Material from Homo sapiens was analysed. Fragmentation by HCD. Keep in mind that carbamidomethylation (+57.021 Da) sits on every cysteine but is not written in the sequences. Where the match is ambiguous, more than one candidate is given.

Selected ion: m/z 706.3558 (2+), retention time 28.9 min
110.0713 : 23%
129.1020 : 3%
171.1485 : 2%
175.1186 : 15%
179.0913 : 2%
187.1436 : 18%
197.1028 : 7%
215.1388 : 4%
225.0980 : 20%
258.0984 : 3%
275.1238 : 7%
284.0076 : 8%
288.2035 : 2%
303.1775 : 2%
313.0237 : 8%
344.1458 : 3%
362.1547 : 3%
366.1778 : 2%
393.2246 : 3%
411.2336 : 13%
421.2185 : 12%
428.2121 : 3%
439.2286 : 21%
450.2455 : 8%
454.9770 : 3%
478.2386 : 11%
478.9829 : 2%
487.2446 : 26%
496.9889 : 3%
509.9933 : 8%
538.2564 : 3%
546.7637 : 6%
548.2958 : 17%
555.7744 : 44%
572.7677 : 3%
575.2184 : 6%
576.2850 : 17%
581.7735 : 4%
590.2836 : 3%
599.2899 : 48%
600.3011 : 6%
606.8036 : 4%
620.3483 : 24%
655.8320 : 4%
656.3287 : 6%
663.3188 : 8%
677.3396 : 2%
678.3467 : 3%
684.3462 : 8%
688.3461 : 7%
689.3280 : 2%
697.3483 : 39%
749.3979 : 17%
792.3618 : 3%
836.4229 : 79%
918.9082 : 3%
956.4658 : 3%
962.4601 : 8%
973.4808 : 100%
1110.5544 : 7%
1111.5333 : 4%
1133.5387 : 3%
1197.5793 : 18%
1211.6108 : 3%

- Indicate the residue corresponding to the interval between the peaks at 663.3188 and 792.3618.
  Gap of 129.0430 observed, consistent with residue mass 129.0426 for glutamate (E).

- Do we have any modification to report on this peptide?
  Negative.

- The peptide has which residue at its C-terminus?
  Arginine, written R.

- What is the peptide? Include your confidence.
  TLSHHSEGLFQR - 0.99

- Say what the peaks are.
  110.0713 → Imm-H
175.1186 → y1
187.1436 → a2
197.1028 → internal-SH-CO
215.1388 → b2
225.0980 → internal-SH
275.1238 → internal-HH
303.1775 → y2
344.1458 → internal-SHH-H2O
362.1547 → internal-SHH
411.2336 → a4
421.2185 → b4-H2O
439.2286 → b4
450.2455 → y3
478.2386 → y8-H2O^2
487.2446 → y8^2
546.7637 → y9-H2O^2
548.2958 → a5
555.7744 → y9^2
576.2850 → b5
590.2836 → y10-H2O^2
599.2899 → y10^2
620.3483 → y5
655.8320 → y11^2
663.3188 → b6
697.3483 → prec-H2O^2
749.3979 → y6
792.3618 → b7
836.4229 → y7
962.4601 → b9
973.4808 → y8
1197.5793 → y10

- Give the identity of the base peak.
  m/z: 973.4808 | Ion: y8 | Description: the last 8 residues (HSEGLFQR), charge 1+

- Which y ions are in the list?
  y1, y2, y3, y5, y6, y7, y8, y9, y10 and y11.

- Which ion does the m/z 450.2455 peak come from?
  For m/z 450.2455, the assignment is y3: the last 3 residues (FQR), charge 1+.

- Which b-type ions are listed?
  b2, b4, b5, b6, b7 and b9.